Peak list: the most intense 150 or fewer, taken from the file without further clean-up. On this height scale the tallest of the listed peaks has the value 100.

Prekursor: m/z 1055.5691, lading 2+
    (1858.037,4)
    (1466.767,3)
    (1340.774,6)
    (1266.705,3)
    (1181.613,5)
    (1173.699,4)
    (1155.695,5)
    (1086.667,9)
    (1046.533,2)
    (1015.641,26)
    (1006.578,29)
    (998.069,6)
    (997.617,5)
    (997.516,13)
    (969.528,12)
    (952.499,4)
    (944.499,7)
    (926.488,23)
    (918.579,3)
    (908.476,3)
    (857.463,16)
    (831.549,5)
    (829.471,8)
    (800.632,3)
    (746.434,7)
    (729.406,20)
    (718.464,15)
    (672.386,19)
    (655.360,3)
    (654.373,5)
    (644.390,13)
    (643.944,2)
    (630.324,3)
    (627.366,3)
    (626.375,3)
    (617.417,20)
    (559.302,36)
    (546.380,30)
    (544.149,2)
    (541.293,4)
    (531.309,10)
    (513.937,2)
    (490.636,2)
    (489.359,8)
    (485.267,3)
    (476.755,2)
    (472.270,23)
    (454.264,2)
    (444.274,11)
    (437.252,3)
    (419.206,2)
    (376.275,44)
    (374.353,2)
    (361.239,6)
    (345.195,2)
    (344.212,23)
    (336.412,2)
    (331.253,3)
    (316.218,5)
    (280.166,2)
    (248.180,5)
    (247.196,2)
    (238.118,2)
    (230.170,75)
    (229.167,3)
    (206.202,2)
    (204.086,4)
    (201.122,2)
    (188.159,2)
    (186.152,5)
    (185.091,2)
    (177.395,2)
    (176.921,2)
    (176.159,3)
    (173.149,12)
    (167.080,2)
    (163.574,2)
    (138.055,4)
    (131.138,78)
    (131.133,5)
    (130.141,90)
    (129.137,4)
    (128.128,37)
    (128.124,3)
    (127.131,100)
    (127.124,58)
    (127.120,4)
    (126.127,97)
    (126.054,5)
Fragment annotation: reporter = 127.131 | reporter = 126.127 | reporter = 130.141 | reporter = 131.138 | intact tag = 230.170 | reporter = 127.124 | y1 = 376.275 | reporter = 128.128 | b3 = 559.302 | y3 = 546.380 | precursor-H3PO4++ = 1006.578 | y8 = 1015.641 | b2 = 472.270 | b1 = 344.212 | b7-H3PO4 = 926.488 | y4 = 617.417 | b5 = 729.406 | b4 = 672.386 | b6 = 857.463 | y5 = 718.464 | b8-H3PO4 = 997.516 | a4 = 644.390 | a2 = 444.274 | a3 = 531.309 | y9 = 1086.667 | y2 = 489.359 | a6 = 829.471 | y12-H3PO4 = 1340.774 | y8-H2O = 997.617 | a1 = 316.218 | y6 = 831.549 | y10-H3PO4 = 1155.695 | reporter = 131.133 | b4-H2O = 654.373 | b10-H3PO4 = 1181.613 | reporter = 129.137 | b3-H2O = 541.293 | reporter = 127.120 | reporter = 128.124 | y7 = 918.579 | b4-NH3 = 655.360 | b13-H3PO4 = 1466.767 | b2-H2O = 454.264 | int PS-H2O = 167.080 | int PS = 185.091 | int SL = 201.122
Potential peptides:
- [TMT6plex]-NQSLGQS[Phospho]APSLTAGLK[TMT6plex] - 99%
Modifications: a TMT 6/10/11-plex tag on the N-terminus, phosphorylation on S7 and a TMT 6/10/11-plex tag on K16
Elemental formula: C82[13C]8H155N22[15N]2O31P
Calculated mass: 2109.1237 Da
Precursor mass error: -0.0 ppm
Share of listed intensity explained: 87%
Cleavages seen: 15 of 15
Protein: Microtubule-associated serine/threonine-protein kinase 2 (MAST2, Q6P0Q8)
Stretches of unproven order: none

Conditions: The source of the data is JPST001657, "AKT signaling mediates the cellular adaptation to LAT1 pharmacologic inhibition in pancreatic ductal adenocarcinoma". The sample originates from Homo sapiens. Enzyme used for proteolysis: trypsin. Acquisition instrument: Q Exactive.